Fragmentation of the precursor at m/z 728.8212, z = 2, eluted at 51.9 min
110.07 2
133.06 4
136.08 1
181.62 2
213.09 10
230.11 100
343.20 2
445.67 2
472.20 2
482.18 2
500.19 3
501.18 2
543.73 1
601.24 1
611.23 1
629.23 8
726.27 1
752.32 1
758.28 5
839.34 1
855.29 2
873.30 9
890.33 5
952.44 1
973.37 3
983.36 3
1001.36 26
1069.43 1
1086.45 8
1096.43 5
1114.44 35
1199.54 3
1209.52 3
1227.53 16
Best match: SGMSHEEDQLIPN (confidence 0.99)
Elemental formula: C59H93N17O24S | Calculated mass: 1455.6300 Da | Bonds covered: 8 of 12 | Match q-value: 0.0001 | Neutral mass: 1455.628 Da | Order taken from the database: S1-H5
Peak identities:
133.06  y1
230.11  y2
343.20  y3
500.19  b5
629.23  b6
758.28  b7
873.30  b8
1001.36  b9
501.18  b9 2+
1114.44  b10
1227.53  b11
213.09  y2-NH3
482.18  b5-H2O
611.23  b6-H2O
855.29  b8-H2O
983.36  b9-H2O
1096.43  b10-H2O
1209.52  b11-H2O
472.20  a5
601.24  a6
973.37  a9
1086.45  a10
1199.54  a11
110.07  immonium H

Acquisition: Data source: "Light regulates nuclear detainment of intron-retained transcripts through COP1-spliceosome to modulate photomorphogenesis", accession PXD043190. Species sampled: Arabidopsis thaliana. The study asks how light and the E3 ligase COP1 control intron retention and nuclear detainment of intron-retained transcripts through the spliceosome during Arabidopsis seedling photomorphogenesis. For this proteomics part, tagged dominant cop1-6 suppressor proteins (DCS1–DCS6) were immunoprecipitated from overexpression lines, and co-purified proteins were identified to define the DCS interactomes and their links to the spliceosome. Sample details: genotype: DCS3 overexpression (HA tag); treatment: immunoprecipitation bait DCS3 (HA tag). The enzyme used for digestion was trypsin. Setup: Orbitrap Fusion, HCD.